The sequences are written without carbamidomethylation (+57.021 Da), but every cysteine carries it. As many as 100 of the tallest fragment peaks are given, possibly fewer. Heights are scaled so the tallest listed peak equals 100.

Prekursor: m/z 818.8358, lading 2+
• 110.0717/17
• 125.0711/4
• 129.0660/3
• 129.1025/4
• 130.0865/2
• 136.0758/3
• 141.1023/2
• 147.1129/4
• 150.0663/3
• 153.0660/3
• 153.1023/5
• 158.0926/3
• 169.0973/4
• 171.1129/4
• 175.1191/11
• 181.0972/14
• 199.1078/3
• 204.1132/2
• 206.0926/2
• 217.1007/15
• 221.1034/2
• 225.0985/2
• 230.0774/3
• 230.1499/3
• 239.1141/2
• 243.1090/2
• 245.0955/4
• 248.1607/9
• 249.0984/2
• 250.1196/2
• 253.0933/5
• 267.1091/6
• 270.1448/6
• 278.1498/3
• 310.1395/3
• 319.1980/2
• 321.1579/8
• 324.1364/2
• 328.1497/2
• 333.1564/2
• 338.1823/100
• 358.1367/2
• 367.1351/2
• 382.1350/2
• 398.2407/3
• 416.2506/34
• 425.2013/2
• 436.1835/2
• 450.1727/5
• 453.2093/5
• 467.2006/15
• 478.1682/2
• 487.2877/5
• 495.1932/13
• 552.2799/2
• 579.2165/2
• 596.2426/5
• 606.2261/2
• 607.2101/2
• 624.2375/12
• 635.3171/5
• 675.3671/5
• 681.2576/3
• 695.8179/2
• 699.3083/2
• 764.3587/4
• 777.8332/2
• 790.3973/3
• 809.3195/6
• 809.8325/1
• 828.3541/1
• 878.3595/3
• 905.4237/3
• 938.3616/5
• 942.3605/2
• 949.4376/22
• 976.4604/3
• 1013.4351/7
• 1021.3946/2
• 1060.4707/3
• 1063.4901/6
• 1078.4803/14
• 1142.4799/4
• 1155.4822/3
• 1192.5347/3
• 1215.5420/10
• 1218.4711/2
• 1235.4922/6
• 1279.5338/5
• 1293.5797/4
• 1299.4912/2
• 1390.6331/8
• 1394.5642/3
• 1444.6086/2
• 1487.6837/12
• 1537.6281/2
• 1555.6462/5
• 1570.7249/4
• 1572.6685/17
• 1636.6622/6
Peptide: GANDHEGQEM[Oxidation]VDYR 0.99
Formula: C65H97N21O27S
Monoisotopic mass: 1635.6583 Da
Intensity explained: 55%
Bonds covered: 12 of 13
Source protein: Protein arginine N-methyltransferase (LOC118262389, A0A9R0CUD5)
Position in protein: 532-545
Organism: Spodoptera frugiperda
Precursor neutral mass: 1635.657 Da
Order not fixed by the main ion series: G1-A2
Peak annotations:
mz,ion
110.0717,imm(H)
129.0660,b2
136.0758,imm(Y)
158.0926,y1-NH3
175.1191,y1
225.0985,b3-H2O
243.1090,b3
321.1579,y2-NH3
338.1823,y2
358.1367,b4
367.1351,int. NDH
382.1350,int. DHE
436.1835,y3-NH3
453.2093,y3
467.2006,a5
478.1682,b5-NH3
495.1932,b5
552.2799,y4
596.2426,a6
606.2261,b6-H2O
607.2101,b6-NH3
624.2375,b6
635.3171,y5-CH4SO
681.2576,b7
699.3083,y5
764.3587,y6-CH4SO
809.3195,b8
809.8325,precursor-H2O++
828.3541,y6
938.3616,b9
949.4376,y8-CH4SO
1013.4351,y8
1021.3946,b10-CH4SO
1078.4803,y9-CH4SO
1142.4799,y9
1215.5420,y10-CH4SO
1235.4922,b12-CH4SO
1279.5338,y10
1299.4912,b12
1394.5642,y11
1444.6086,y12-CH4SO
1636.6622,precursor

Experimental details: Species in the dataset: Spodoptera frugiperda and Trichoplusia ni. Conditions of this sample: strain: Sf21; material: cells; extract: tryptic peptides, high pH reversed-phase prefractionated; method: MaxQuant Andromeda peak list, HCD FTMS. Proteins were cut into peptides with trypsin. Charge deconvolution was applied to those fragments whose charge was readable.